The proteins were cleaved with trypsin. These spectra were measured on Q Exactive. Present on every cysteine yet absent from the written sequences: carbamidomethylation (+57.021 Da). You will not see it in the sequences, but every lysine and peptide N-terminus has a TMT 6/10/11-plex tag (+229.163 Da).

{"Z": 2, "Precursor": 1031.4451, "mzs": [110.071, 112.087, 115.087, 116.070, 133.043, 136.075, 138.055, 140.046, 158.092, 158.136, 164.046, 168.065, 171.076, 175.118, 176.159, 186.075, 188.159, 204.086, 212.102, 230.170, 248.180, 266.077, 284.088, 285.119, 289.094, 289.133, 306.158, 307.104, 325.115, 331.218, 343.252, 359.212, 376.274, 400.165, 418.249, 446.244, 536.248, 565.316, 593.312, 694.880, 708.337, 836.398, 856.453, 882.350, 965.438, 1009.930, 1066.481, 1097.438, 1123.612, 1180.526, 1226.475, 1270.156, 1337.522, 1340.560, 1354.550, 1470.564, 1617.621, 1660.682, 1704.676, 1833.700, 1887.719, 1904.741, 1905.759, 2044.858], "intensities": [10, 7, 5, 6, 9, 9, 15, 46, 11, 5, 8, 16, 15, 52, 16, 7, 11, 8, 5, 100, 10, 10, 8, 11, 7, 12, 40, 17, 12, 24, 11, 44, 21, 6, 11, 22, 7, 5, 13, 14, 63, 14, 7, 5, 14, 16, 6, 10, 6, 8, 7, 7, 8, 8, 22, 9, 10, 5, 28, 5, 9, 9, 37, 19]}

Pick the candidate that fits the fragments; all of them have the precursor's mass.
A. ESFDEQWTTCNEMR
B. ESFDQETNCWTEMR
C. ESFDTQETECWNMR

Answer: B
b and y ions matched: 9 for A, 16 for B and 8 for C.

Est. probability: 99%
Identified fragments: 112.09 = R-NH3 immonium; 133.04 = C(cam) immonium; 158.09 = y1-NH3; 175.12 = y1; 230.17 = whole tag; 289.13 = y2-NH3; 306.16 = y2; 331.22 = a1; 359.21 = b1; 418.25 = a2; 446.24 = b2; 536.25 = y4; 565.32 = a3; 593.31 = b3; 708.34 = b4; 836.40 = b5; 882.35 = y6; 965.44 = b6; 1066.48 = b7; 1097.44 = y8; 1180.53 = b8; 1226.48 = y9; 1337.52 = y10-NH3; 1340.56 = b9; 1354.55 = y10